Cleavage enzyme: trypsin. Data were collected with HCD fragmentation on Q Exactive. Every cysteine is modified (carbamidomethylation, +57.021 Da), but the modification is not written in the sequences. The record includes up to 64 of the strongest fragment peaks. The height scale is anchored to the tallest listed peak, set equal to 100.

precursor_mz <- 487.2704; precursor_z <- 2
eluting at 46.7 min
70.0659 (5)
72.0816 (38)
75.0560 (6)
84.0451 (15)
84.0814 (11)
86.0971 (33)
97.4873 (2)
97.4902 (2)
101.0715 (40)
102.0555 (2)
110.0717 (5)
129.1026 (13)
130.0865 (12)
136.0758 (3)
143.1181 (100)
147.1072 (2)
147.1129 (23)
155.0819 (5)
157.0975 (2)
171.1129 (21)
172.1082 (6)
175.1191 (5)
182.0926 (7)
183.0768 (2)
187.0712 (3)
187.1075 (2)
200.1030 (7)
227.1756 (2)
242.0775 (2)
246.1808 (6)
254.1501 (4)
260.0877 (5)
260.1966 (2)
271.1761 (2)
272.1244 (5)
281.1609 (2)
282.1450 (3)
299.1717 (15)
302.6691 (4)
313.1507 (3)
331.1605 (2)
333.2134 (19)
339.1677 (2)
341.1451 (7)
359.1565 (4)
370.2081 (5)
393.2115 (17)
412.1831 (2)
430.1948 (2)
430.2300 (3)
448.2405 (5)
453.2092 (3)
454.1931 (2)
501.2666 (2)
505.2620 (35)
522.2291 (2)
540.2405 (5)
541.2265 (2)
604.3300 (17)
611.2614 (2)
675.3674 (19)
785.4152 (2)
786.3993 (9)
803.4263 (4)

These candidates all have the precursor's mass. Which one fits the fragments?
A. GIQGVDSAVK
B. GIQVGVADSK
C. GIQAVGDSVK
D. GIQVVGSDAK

C, which is GIQAVGDSVK. Matched b and y ions by option: 6 for A, 5 for B, 12 for C and 5 for D.

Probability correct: 99%
Peaks accounted for: {"147.1129": "y1", "246.1808": "y2", "333.2134": "y3", "448.2405": "y4", "505.2620": "y5", "604.3300": "y6", "302.6691": "y6++", "675.3674": "y7", "803.4263": "y8", "171.1129": "b2", "299.1717": "b3", "370.2081": "b4", "129.1026": "y1-H2O", "130.0865": "y1-NH3", "430.2300": "y4-H2O", "785.4152": "y8-H2O", "786.3993": "y8-NH3", "393.2115": "y8-H2O++", "281.1609": "b3-H2O", "282.1450": "b3-NH3", "143.1181": "a2", "271.1761": "a3", "157.0975": "int VG", "172.1082": "int QA-CO", "187.1075": "int SV", "200.1030": "int QA", "242.0775": "int GDS-H2O", "260.0877": "int GDS", "272.1244": "int VGD", "359.1565": "int VGDS", "72.0816": "V immonium", "84.0451": "Q-NH3 immonium", "84.0814": "K-NH3 immonium", "86.0971": "L/I immonium", "101.0715": "Q immonium"}